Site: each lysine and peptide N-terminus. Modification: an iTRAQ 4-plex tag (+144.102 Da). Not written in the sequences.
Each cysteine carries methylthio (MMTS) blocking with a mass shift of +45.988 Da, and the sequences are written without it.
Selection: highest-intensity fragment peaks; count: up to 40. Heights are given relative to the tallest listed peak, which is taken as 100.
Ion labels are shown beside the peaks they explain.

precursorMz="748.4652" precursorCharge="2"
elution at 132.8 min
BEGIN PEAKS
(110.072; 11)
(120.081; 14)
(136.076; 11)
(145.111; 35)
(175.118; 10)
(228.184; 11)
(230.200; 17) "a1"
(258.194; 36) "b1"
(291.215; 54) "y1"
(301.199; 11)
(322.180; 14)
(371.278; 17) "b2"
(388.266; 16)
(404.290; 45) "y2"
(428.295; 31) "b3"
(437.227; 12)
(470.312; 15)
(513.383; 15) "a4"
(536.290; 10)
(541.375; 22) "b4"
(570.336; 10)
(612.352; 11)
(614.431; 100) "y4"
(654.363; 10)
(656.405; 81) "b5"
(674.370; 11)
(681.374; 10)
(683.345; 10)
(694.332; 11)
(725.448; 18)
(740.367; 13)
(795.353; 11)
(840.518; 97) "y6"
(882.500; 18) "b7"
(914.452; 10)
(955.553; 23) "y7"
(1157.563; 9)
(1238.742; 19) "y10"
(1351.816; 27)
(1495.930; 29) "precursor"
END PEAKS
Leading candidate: LLGLDPEPLLK (confidence 99%)
PTMs: only the fixed ones
Formula: C65[13C]6H122N14[15N]2O18
Mass error: -7.1 ppm
Bond coverage: 8 of 10
Protein match: Helix-turn-helix domain-containing protein (DN052_16105, A0A2W1KB58)
Protein positions: 65-75
Species: Acidithiobacillus ferrooxidans
Order not fixed by the main ion series: P6-E7, P8-L9

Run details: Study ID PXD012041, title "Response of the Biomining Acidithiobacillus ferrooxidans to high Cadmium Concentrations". Material from Acidithiobacillus ferrooxidans ATCC 53993 was analysed. Experimental condition: strain: ATCC 53993; material: cells; itraq mix: control (114), adapted to 100 mM CdSO4 (115), 60 min shock in 75 mM CdSO4 (116). enzyme=trypsin. Instrument = TripleTOF 5600.